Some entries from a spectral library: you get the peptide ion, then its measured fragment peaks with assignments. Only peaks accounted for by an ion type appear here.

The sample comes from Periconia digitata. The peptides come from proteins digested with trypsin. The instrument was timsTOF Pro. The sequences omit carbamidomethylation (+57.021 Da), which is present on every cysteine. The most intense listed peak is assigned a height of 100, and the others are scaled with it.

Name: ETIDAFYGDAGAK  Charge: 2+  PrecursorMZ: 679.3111
275.165 3 y3
300.155 4 internal IDA
326.167 6 b3-18
346.206 9 y4
441.194 28 b4-18
512.232 12 b5-18
518.253 19 y6
530.246 4 b5
606.287 4 y12-17^2
659.293 7 b6-18
681.312 41 y7
828.383 87 y8
899.417 52 y9
1014.442 100 y10
1127.531 39 y11
Posterior probability: 0.99

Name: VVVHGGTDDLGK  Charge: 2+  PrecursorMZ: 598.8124
317.216 1 y3
435.268 6 b4
590.301 2 precursor-17^2
705.341 3 y7
762.356 25 y8
880.413 8 b9
899.417 28 y9
993.499 5 b10
998.491 23 y10
1050.531 2 b11
1196.618 100 precursor
Posterior probability: 0.99

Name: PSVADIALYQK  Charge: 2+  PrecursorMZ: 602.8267
266.145 2 b3-18
275.167 2 y2
355.190 1 b4
438.232 5 y3
452.207 3 b5-18
470.226 9 b5
551.316 6 y4
565.298 3 b6-18
583.310 3 b6
593.822 4 precursor-18^2
622.351 14 y5
636.327 2 b7-18
654.340 6 b7
735.438 8 y6
767.424 5 b8
832.444 2 y7-18
850.462 24 y7
921.496 33 y8
930.481 3 b9
1020.563 15 y9
1107.604 20 y10
1204.646 100 precursor
Posterior probability: 0.99